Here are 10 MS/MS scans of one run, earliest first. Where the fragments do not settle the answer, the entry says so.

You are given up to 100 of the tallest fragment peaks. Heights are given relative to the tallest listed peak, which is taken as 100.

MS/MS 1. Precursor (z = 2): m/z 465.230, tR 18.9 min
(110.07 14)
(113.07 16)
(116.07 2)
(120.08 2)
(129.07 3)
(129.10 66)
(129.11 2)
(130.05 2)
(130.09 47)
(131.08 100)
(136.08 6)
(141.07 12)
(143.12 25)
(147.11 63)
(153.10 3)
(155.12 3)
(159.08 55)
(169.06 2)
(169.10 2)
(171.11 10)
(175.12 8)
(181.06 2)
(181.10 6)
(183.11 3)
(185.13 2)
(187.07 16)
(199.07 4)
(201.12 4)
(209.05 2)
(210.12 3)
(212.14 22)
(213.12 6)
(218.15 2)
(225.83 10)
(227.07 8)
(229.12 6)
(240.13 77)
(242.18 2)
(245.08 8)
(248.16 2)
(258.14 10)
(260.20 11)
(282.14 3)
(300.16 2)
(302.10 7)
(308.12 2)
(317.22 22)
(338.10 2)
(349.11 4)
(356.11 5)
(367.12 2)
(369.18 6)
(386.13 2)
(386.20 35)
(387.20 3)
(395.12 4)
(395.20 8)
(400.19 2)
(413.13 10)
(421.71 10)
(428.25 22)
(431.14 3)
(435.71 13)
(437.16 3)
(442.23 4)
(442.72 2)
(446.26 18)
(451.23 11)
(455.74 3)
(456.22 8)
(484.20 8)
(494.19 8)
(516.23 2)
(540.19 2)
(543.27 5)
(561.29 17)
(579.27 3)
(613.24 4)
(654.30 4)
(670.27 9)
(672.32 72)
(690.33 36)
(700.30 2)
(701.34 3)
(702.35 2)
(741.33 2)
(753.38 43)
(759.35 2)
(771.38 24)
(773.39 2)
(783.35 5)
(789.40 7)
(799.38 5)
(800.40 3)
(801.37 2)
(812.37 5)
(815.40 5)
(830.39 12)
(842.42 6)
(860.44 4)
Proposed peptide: no confident match
Neutral mass: 928.445 Da

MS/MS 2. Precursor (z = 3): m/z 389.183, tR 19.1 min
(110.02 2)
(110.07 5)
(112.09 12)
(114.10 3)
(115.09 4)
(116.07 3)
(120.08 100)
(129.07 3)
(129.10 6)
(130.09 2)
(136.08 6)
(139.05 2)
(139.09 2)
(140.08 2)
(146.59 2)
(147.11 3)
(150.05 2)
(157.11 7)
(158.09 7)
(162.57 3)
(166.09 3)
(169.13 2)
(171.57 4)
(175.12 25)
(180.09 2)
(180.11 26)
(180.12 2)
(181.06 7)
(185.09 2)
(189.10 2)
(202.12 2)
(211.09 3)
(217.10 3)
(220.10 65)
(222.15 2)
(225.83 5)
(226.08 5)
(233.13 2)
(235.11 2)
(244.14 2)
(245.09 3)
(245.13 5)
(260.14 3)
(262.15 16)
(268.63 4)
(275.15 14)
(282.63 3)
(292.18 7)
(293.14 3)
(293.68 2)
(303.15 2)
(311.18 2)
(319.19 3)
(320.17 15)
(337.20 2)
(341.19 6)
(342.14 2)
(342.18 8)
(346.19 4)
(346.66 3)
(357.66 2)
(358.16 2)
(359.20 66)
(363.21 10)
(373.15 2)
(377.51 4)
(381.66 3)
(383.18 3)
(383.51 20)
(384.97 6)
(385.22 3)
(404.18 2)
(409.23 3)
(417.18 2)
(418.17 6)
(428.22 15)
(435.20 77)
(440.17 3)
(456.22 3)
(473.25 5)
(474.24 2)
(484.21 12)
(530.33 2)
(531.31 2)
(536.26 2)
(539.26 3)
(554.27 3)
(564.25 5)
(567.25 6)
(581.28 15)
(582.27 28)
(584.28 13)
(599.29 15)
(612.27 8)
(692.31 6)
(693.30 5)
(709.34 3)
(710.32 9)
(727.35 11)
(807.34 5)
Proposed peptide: RYDFQ(-nh3)NPSR
Estimated probability: 40%
Alternative assignments: RYDFQN(-nh3)PSR [30%]
Too few site-determining ions to place the modification firmly.
Neutral mass: 1164.527 Da
Annotated peaks for the leading candidate: y1 at 175.12 | y2 at 262.15 | y3 at 359.20 | y3^2+ at 180.11 | y4 at 473.25 | y5 at 584.28 | b2 at 320.17 | b3 at 435.20 | b4 at 582.27 | b5 at 693.30 | b6 at 807.34 | b6^2+ at 404.18 | y1-H2O at 157.11 | y1-NH3 at 158.09 | y2-H2O at 244.14 | y2-NH3 at 245.13 | y3-H2O at 341.19 | y3-NH3 at 342.18 | y4-NH3 at 456.22 | y5-NH3 at 567.25 | y6-NH3^2+ at 357.66 | b2-NH3 at 303.15 | b3-H2O at 417.18 | b3-NH3 at 418.17 | b4-H2O at 564.25 | b4-H2O^2+ at 282.63 | a2 at 292.18 | a4 at 554.27 | prec-H2O^3+ at 383.18 | prec-NH3^3+ at 383.51 | int PS at 185.09 | int Q(-nh3)N at 226.08 | int FQ(-nh3)N at 373.15 | immonium R-NH3 at 112.09 | immonium F at 120.08 | immonium Y at 136.08

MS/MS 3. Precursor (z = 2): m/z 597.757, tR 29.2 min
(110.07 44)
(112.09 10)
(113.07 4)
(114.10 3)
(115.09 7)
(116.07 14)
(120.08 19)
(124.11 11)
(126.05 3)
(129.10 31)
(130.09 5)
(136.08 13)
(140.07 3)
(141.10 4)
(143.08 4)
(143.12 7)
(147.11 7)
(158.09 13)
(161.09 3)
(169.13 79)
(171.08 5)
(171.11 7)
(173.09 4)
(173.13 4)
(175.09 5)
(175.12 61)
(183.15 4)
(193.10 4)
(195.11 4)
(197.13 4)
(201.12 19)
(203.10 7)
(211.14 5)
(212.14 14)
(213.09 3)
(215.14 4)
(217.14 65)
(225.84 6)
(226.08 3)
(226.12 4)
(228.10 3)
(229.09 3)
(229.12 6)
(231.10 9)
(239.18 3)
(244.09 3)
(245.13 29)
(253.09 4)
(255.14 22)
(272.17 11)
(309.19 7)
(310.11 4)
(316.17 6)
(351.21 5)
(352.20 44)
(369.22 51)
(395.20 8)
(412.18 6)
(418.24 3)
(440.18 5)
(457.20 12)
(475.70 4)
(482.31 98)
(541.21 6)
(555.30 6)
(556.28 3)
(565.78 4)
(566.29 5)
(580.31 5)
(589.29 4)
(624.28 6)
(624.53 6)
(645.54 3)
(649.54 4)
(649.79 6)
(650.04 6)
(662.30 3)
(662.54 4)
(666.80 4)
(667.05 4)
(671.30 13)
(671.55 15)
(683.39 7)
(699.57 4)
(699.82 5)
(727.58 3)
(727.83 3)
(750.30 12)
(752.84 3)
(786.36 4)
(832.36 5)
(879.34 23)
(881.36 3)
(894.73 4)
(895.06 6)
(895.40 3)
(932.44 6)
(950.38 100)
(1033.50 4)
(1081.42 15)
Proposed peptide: LMAED(-h2o)EEGYR
Estimated probability: 45%
Alternative assignments: LMAEDE(-h2o)EGYR [20%]; LMAEDEE(-h2o)GYR [20%]
Too few site-determining ions to place the modification firmly.
Neutral mass: 1193.499 Da
Annotated peaks for the leading candidate: y1 at 175.12 | y3 at 395.20 | y6 at 750.30 | y7 at 879.34 | y7^2+ at 440.18 | y8 at 950.38 | y8^2+ at 475.70 | y9 at 1081.42 | y9^2+ at 541.21 | b2 at 245.13 | b3 at 316.17 | y1-NH3 at 158.09 | a2 at 217.14 | immonium R-NH3 at 112.09 | immonium Y at 136.08

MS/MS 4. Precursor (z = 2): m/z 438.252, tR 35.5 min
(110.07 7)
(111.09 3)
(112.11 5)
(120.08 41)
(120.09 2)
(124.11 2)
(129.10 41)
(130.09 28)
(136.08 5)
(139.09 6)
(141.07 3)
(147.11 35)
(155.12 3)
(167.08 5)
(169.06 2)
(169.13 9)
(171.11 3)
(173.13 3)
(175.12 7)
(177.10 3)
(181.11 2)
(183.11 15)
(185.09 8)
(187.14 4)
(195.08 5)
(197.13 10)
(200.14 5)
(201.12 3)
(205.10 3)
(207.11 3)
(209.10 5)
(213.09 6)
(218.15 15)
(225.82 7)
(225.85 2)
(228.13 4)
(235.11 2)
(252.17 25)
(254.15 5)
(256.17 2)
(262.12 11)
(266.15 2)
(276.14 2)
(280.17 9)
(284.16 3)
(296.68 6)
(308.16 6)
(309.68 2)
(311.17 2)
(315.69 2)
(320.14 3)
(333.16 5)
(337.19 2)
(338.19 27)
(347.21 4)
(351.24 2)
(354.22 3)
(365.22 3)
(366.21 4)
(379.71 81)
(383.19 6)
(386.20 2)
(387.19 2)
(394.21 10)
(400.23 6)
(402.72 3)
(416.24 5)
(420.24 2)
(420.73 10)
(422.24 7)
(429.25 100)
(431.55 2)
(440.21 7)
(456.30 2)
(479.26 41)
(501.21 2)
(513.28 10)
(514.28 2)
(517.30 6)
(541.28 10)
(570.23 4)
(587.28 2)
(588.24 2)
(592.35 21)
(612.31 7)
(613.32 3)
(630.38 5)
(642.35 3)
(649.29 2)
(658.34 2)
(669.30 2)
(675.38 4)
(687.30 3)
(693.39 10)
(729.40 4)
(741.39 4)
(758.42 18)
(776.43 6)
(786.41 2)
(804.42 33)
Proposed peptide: VT(-h2o)TLGGFAK
Estimated probability: 90%
Formula: C41H66N10O11; Bonds covered: 8 of 8; Neutral mass: 874.489 Da; Order not fixed by the main ion series: none
Annotated peaks: y1 at 147.11 | y2 at 218.15 | y3 at 365.22 | y4 at 422.24 | y5 at 479.26 | y6 at 592.35 | y6^2+ at 296.68 | y7 at 693.39 | y8 at 776.43 | b2 at 183.11 | b3 at 284.16 | b8 at 729.40 | y1-H2O at 129.10 | y1-NH3 at 130.09 | y2-H2O at 200.14 | y2-NH3 at 201.12 | y3-H2O at 347.21 | y7-H2O at 675.38 | y7-H2O^2+ at 338.19 | y8-H2O at 758.42 | y8-H2O^2+ at 379.71 | b3-H2O at 266.15 | a2 at 155.12 | a3 at 256.17 | prec-H2O^2+ at 429.25 | int T(-h2o)T-H2O at 167.08 | int LG at 171.11 | int GF-CO at 177.10 | int T(-h2o)T at 185.09 | int GF at 205.10 | int LGG at 228.13 | int GGF at 262.12 | int GFA at 276.14 | int GGFA at 333.16 | immonium F at 120.08

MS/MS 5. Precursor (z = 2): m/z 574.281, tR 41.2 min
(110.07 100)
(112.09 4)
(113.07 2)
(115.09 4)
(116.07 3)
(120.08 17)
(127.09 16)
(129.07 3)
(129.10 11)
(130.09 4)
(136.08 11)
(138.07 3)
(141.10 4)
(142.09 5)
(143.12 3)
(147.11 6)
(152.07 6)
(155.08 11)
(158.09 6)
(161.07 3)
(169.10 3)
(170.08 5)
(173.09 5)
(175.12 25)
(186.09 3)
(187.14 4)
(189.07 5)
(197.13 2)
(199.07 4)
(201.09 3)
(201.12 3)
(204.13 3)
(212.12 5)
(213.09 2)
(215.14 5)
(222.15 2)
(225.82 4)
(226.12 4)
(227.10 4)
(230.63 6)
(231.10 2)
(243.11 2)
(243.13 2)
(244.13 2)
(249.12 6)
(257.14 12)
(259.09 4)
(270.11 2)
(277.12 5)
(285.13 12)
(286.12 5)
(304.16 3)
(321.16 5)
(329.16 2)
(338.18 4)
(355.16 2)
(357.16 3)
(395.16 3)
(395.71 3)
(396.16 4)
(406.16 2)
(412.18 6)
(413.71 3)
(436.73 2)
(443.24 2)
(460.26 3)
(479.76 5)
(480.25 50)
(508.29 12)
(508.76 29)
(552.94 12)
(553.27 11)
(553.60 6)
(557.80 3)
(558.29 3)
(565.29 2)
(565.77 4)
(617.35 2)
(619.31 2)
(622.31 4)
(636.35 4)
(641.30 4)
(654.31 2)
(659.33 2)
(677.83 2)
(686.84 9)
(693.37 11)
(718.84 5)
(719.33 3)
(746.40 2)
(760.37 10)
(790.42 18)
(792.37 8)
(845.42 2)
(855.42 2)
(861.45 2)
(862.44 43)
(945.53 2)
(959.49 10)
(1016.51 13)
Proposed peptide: none found
Neutral mass: 1146.547 Da

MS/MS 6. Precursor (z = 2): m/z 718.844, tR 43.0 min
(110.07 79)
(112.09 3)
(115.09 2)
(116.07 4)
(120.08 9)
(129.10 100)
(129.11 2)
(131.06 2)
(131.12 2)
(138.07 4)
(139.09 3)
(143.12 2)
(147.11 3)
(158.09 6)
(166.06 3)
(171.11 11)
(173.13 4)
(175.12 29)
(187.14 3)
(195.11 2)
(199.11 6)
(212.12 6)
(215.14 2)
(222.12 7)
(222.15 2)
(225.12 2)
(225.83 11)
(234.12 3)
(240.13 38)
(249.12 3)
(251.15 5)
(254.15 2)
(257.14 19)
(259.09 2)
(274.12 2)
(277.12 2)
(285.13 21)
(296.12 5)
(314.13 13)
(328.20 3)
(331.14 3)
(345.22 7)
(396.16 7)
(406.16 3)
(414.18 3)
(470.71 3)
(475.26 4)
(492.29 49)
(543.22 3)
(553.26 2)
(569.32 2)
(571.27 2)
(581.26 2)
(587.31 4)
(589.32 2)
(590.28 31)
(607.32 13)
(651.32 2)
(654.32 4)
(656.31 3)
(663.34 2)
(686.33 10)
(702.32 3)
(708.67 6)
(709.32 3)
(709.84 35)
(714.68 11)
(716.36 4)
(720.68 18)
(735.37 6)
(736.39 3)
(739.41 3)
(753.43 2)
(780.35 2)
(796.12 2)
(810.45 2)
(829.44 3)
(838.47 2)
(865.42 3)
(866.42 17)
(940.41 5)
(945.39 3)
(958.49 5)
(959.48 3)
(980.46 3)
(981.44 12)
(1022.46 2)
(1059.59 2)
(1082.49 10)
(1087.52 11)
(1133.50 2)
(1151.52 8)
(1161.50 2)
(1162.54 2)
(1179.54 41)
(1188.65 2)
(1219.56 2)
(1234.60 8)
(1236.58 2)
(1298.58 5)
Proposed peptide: EKPTDMQN(deam)FGLR
Estimated probability: 99%
Formula: C61H97N17O21S; Bonds covered: 10 of 11; Neutral mass: 1435.673 Da; Order not fixed by the main ion series: G10-L11
Annotated peaks: y1 at 175.12 | y3 at 345.22 | y4 at 492.29 | y5 at 607.32 | y6 at 735.37 | y7 at 866.42 | y8 at 981.44 | y9 at 1082.49 | y10 at 1179.54 | y10^2+ at 590.28 | y11^2+ at 654.32 | b5 at 571.27 | b6 at 702.32 | y1-NH3 at 158.09 | y3-NH3 at 328.20 | y4-NH3 at 475.26 | b2-H2O at 240.13 | b5-H2O at 553.26 | prec-H2O^2+ at 709.84 | int PTD-H2O at 296.12 | int PTD at 314.13 | immonium R-NH3 at 112.09 | immonium F at 120.08 | immonium R at 129.11

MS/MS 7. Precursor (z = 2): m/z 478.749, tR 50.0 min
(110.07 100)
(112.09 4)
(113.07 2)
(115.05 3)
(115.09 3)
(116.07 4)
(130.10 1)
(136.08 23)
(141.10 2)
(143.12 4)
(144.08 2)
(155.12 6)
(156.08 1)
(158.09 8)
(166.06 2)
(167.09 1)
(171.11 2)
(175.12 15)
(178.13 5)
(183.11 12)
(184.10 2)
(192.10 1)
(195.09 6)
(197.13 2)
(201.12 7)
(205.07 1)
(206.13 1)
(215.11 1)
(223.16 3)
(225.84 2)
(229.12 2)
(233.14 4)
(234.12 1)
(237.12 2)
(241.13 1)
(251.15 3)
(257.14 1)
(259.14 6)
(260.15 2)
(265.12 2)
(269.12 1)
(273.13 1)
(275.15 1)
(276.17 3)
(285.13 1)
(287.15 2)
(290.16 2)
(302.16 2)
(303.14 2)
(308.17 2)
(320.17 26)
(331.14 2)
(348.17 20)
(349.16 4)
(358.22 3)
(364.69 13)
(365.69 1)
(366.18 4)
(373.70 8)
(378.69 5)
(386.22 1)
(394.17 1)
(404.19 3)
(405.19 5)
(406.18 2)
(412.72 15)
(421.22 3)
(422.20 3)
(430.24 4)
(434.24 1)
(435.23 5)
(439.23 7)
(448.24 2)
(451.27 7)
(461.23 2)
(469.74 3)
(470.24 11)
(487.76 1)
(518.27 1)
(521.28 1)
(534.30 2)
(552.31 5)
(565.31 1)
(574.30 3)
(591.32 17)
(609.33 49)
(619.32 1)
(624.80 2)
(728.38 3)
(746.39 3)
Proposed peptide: VTHTLT(-h2o)M(ox)R
Estimated probability: 90%
Formula: C40H69N13O12S; Bonds covered: 5 of 7; Neutral mass: 955.483 Da; Order not fixed by the main ion series: V1-T2, T6-M7
Annotated peaks: y1 at 175.12 | y3 at 405.19 | y4 at 518.27 | y5 at 619.32 | y6^2+ at 378.69 | b2 at 201.12 | b4 at 439.23 | b5 at 552.31 | y1-NH3 at 158.09 | b2-H2O at 183.11 | b3-H2O at 320.17 | b4-H2O at 421.22 | b5-H2O at 534.30 | prec-H2O^2+ at 469.74 | prec-NH3^2+ at 470.24 | int LT(-h2o) at 197.13 | int HTLT(-h2o) at 435.23 | immonium H at 110.07 | immonium R-NH3 at 112.09

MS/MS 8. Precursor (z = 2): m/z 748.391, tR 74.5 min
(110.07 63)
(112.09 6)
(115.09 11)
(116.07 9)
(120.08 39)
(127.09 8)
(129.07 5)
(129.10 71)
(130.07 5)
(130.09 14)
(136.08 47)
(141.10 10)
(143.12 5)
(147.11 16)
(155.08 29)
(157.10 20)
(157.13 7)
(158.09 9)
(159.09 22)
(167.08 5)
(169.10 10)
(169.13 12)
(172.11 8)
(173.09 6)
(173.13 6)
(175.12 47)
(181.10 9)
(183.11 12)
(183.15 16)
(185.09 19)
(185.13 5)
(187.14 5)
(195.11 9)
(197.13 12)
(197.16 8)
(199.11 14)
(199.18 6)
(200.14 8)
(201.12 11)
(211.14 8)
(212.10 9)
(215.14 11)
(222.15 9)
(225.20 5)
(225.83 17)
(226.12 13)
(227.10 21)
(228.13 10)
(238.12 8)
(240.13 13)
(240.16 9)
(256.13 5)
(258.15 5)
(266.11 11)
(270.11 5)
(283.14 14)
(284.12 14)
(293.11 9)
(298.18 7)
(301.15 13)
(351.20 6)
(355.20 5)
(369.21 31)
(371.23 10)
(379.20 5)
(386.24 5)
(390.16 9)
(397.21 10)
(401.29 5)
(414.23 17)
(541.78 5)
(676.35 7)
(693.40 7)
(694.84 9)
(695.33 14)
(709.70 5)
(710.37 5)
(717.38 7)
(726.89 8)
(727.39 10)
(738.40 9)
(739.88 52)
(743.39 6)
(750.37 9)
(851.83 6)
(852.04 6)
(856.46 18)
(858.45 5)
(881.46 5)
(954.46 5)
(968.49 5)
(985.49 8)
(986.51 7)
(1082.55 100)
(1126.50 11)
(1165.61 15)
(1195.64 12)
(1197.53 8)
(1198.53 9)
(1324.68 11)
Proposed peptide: (carb)-KELPEYYELIR
Estimated probability: 80%
Alternative assignments: K(carb)ELPEYYELIR [10%]
Too few site-determining ions to place the modification firmly.
Neutral mass: 1494.767 Da
Annotated peaks for the leading candidate: y1 at 175.12 | y3 at 401.29 | y5 at 693.40 | y6 at 856.46 | y7 at 985.49 | y8 at 1082.55 | y8^2+ at 541.78 | y9 at 1195.64 | y10 at 1324.68 | b1 at 172.11 | b2 at 301.15 | b3 at 414.23 | y1-NH3 at 158.09 | y7-NH3 at 968.49 | b2-H2O at 283.14 | b2-NH3 at 284.12 | b3-NH3 at 397.21 | a3 at 386.24 | prec-NH3^2+ at 739.88 | immonium R-NH3 at 112.09 | immonium Y at 136.08

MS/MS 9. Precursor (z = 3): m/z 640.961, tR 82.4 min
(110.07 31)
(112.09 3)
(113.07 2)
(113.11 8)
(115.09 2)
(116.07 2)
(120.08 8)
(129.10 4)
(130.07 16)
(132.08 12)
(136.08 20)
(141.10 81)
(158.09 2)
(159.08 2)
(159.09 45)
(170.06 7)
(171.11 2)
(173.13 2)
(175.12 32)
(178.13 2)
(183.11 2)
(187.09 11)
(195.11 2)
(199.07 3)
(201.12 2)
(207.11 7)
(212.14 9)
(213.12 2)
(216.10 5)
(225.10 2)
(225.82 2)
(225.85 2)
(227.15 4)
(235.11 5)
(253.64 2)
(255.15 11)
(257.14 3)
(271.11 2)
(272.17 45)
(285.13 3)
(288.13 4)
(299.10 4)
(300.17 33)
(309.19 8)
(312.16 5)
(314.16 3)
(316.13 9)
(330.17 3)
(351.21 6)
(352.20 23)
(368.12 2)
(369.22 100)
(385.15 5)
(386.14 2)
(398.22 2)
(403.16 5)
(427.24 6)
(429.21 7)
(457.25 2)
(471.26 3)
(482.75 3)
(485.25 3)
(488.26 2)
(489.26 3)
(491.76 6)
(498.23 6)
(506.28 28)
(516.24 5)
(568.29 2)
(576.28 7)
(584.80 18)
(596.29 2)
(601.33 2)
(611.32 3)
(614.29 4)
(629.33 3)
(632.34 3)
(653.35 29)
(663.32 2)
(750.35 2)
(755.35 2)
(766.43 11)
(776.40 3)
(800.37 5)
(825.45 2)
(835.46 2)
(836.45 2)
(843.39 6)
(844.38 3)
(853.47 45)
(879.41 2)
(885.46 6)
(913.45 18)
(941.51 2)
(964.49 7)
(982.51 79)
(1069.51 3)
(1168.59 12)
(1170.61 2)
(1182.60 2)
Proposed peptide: YAGEEGMIEDMKLMFR via the M+1 peak
Estimated probability: 45%
Neutral mass: 1919.861 Da (M+1 peak)
Annotated peaks: y1 at 175.12 | y6 at 825.45 | y8 at 1069.51 | y9 at 1182.60 | y12^2+ at 750.35 | y14^2+ at 843.39 | y1-NH3 at 158.09 | b4-H2O at 403.16 | a2 at 207.11 | immonium R-NH3 at 112.09 | immonium F at 120.08 | immonium Y at 136.08

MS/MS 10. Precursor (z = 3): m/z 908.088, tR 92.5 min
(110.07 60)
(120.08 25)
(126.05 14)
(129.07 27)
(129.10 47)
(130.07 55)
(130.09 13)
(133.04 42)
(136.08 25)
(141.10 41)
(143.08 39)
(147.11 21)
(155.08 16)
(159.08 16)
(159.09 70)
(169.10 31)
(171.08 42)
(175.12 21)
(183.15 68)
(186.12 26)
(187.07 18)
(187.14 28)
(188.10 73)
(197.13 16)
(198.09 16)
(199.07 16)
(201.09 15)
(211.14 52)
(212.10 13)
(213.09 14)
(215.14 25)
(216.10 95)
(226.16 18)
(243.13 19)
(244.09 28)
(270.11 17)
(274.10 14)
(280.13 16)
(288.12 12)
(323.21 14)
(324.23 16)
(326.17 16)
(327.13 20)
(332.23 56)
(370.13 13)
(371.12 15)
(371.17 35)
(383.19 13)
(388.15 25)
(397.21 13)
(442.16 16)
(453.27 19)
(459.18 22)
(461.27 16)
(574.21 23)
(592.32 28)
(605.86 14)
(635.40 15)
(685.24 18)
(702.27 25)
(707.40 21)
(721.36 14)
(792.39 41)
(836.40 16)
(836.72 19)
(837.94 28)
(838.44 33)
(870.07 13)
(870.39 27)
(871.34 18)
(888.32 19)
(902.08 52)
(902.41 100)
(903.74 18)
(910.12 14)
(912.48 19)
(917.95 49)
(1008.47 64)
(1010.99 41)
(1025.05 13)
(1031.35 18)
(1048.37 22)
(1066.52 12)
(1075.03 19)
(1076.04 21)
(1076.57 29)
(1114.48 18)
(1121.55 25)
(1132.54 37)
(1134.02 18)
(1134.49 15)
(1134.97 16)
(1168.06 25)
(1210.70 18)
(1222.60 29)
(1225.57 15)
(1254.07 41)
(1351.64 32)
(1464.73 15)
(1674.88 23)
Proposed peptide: NTGDADQWC(cam)PLLETLTDAEMEK(cam)K
Estimated probability: 90%
Formula: C114H180N30O43S2; Bonds covered: 20 of 22; Neutral mass: 2721.242 Da; Order not fixed by the main ion series: P10-L11, T16-D17
Annotated peaks: y1 at 147.11 | y2 at 332.23 | y3 at 461.27 | y4 at 592.32 | y5 at 721.36 | y6 at 792.39 | y8 at 1008.47 | y9 at 1121.55 | y10 at 1222.60 | y11 at 1351.64 | y12 at 1464.73 | y14 at 1674.88 | y14^2+ at 837.94 | y15^2+ at 917.95 | y16^2+ at 1010.99 | y17^2+ at 1075.03 | y18^2+ at 1132.54 | y19^2+ at 1168.06 | y20^2+ at 1225.57 | y21^2+ at 1254.07 | y22^3+ at 870.07 | b2 at 216.10 | b4 at 388.15 | b5 at 459.18 | b6 at 574.21 | b7 at 702.27 | b9 at 1048.37 | y1-H2O at 129.10 | y1-NH3 at 130.09 | b2-H2O at 198.09 | b2-NH3 at 199.07 | b4-H2O at 370.13 | b4-NH3 at 371.12 | b5-NH3 at 442.16 | b7-NH3 at 685.24 | b9-NH3 at 1031.35 | a2 at 188.10 | prec-H2O^3+ at 902.08 | prec-NH3^3+ at 902.41 | int TG at 159.08 | int PL-CO at 183.15 | int DA at 187.07 | int TL-CO at 187.14 | int TL-H2O at 197.13 | int AE at 201.09 | int PL at 211.14 | int TL at 215.14 | int LE at 243.13 | int DQ at 244.09 | int TDA-H2O at 270.11 | int TGD at 274.10 | int TDA at 288.12 | int PLL at 324.23 | int C(cam)PL at 371.17 | int PLLE at 453.27 | immonium C(cam) at 133.04 | immonium W at 159.09 | y14^2+ isotope at 838.44

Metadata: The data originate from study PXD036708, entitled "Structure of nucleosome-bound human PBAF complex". Taxonomy: Homo sapiens. Recorded for this sample: strain: Expi293F; material: purified recombinant PBAF complex bound to acetylated nucleosome; treatment: DSS cross-linking with ADP-BeF3. The digesting enzyme was trypsin. For these measurements the instrument was Q Exactive and fragmentation was done by HCD.